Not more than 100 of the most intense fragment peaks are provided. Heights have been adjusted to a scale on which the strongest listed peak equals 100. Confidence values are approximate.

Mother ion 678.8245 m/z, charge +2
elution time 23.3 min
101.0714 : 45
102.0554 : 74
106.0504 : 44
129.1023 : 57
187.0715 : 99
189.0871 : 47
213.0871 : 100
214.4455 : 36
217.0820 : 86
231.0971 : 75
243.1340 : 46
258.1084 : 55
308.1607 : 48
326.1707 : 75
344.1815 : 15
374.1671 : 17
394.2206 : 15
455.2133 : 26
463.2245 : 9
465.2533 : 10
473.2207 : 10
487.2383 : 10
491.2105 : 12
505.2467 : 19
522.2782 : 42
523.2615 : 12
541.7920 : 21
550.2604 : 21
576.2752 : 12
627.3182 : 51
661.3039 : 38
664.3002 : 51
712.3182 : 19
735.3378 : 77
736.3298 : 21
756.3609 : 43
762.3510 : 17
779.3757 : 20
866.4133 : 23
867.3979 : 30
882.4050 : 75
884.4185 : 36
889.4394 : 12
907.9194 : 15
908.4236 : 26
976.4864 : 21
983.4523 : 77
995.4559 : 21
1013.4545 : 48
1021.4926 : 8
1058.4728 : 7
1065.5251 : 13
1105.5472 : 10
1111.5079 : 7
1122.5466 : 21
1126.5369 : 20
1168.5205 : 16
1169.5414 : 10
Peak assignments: 106.05 = y1 +S | 491.21 = y5 | 627.32 = y6 +K[+8.0142] | 756.36 = y7 +E | 884.42 = y8 +Q | 1013.45 = y9 +E | 1126.54 = y10 +I | 231.10 = b2 +ET | 344.18 = b3 +I | 473.22 = b4 +E | 1065.53 = b9 | 1122.55 = b10 +G | 217.08 = y2-H2O | 866.41 = y8-H2O | 867.40 = y8-NH3 | 995.46 = y9-H2O | 213.09 = b2-H2O | 326.17 = b3-H2O | 455.21 = b4-H2O | 712.32 = b6-H2O | 976.49 = b8-H2O | 102.06 = a1 | 187.07 = int. GE | 243.13 = int. IE | 258.11 = int. EQ | 465.25 = int. EK[+8.0142]QA | 522.28 = int. QEK[+8.0142]Q | 523.26 = int. EQEK[+8.0142] | 101.07 = immonium Q
Possible sequences:
  ETIEQEK[+8.0142]QAGES	99%
Elemental formula: C48[13C]6H89N13[15N]2O25
Explained intensity: 59%
Backbone bonds with an ion: 9 of 11
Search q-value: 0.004
Stretches of unproven order: E1-T2, Q8-A9

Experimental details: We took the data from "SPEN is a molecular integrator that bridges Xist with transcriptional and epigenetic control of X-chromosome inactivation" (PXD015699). Sample: Mus musculus. Experimental condition: material: nuclear extract; extract: GFP-trap immunoprecipitate. Protein cleavage by trypsin. Mass spectrometer Q Exactive HF-X, fragmentation HCD.